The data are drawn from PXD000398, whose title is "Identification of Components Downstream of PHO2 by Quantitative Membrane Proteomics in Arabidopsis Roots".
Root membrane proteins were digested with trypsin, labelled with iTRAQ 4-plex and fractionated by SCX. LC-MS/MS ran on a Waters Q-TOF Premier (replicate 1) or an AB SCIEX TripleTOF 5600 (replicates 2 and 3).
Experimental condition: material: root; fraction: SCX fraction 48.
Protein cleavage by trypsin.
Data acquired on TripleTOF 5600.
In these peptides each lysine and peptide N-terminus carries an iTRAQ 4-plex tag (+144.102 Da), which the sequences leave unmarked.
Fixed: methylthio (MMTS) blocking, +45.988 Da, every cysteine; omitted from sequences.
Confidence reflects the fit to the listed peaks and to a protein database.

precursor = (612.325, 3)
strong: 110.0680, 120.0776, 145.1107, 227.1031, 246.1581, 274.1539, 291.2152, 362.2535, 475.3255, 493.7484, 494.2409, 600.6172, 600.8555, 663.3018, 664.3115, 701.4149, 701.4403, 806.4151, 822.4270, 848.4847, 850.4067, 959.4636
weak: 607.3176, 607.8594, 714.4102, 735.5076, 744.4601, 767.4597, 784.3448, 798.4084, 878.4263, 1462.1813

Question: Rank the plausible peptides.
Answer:
#1 EWFGWHFPELAK, 0.99

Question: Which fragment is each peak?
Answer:
  145.1107 tag ion
  227.1031 int PE
  246.1581 a1
  274.1539 b1
  291.2152 y1
  362.2535 y2
  494.2409 b6²⁺
  664.3115 b4
  701.4403 y5
  848.4847 y6
  850.4067 b5

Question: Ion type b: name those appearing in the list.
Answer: b1, b4, b5 and b6.

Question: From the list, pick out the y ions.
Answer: y1, y2, y5 and y6.

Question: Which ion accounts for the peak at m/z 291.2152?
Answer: The peak at m/z 291.2152 is the ion y1, which here means the last residue (K), charge 1+.